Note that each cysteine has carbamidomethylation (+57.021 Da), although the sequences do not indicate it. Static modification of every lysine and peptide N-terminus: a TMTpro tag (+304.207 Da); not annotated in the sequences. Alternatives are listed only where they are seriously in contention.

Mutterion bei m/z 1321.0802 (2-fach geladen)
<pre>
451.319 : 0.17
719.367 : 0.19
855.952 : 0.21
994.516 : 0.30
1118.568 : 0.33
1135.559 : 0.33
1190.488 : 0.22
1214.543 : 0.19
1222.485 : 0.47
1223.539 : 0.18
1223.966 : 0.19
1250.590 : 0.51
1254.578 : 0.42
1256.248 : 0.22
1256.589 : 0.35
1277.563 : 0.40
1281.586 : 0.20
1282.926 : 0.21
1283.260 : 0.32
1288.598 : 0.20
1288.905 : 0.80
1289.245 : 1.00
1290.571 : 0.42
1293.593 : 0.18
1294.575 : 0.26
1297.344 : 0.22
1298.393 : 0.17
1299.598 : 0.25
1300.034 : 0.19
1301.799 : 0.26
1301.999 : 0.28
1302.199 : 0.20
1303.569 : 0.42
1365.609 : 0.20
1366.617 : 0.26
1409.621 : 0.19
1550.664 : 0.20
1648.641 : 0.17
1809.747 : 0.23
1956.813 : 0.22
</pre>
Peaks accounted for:
| m/z | ion |
|---|---|
| 719.37 | y6 |
| 994.52 | b7 |
| 1135.56 | y10 |
| 1250.59 | y11 |
| 1293.59 | b10-H3PO4 |
| 1365.61 | y12 |
| 1366.62 | y12 iso1 |
Matches:
#1 PSVFGSDS[Phospho]DDDETSVSESLQR, 0.80
#2 PS[Phospho]VFGSDSDDDETSVSESLQR, 0.05
Source protein: Nuclear speckle splicing regulatory protein 1 (Nsrp1, Q5NCR9)
Location: 26-46
Organism: Mus musculus
Precursor neutral mass: 2640.146 Da

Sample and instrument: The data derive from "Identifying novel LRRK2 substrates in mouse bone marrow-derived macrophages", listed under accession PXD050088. Species: Mus musculus. Cleavage enzyme: trypsin. Instrument: Orbitrap Eclipse (fragmentation by CID).